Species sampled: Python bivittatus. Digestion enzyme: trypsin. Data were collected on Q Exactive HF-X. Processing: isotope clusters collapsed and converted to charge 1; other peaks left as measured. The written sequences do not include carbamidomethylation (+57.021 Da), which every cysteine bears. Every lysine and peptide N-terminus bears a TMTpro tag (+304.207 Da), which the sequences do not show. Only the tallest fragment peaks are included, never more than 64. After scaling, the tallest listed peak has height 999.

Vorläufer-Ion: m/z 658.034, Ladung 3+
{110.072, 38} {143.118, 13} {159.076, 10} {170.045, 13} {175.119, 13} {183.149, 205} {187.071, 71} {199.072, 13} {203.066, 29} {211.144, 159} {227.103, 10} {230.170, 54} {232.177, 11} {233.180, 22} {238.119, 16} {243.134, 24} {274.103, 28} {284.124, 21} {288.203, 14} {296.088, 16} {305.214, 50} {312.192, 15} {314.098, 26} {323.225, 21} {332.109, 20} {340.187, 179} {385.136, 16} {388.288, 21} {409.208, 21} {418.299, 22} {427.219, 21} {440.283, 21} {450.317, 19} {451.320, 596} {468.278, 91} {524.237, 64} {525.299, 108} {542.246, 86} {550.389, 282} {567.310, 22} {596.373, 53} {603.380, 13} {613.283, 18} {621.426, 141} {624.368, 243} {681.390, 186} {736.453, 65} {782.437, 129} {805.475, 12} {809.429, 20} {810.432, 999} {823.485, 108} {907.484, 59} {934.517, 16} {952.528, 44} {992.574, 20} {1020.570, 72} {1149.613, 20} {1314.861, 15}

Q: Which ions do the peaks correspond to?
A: 159.076 (internal-GE-CO); 183.149 (internal-PL-CO); 187.071 (internal-GE); 203.066 (internal-SD); 211.144 (internal-PL); 227.103 (internal-EP); 243.134 (internal-LE); 274.103 (internal-SDA); 284.124 (internal-GEP); 305.214 (cleaved tag); 314.098 (internal-ESD-H2O); 332.109 (internal-ESD); 340.187 (internal-EPL); 427.219 (internal-PLES); 440.283 (a1); 451.320 (y1); 468.278 (b1); 525.299 (b2); 542.246 (internal-PLESD); 550.389 (y2); 596.373 (a3); 613.283 (internal-PLESDA); 621.426 (y3); 624.368 (b3); 681.390 (b4); 736.453 (y4); 782.437 (a5); 805.475 (y5-H2O); 810.432 (b5); 823.485 (y5); 907.484 (b6); 934.517 (y6-H2O); 952.528 (y6); 992.574 (a7); 1020.570 (b7); 1149.613 (b8)

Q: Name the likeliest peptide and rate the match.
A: YGVGEPLESDAVK (99%)

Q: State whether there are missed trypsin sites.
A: Zero missed sites.

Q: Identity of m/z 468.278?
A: The peak at m/z 468.278 is assigned to b1, which represents the first residue (Y), charge 1+.

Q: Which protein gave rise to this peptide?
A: Titin (TTN, A0A9F5I8Y1), residues 25255 to 25267.

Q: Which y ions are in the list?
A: y1, y2, y3, y4, y5 and y6.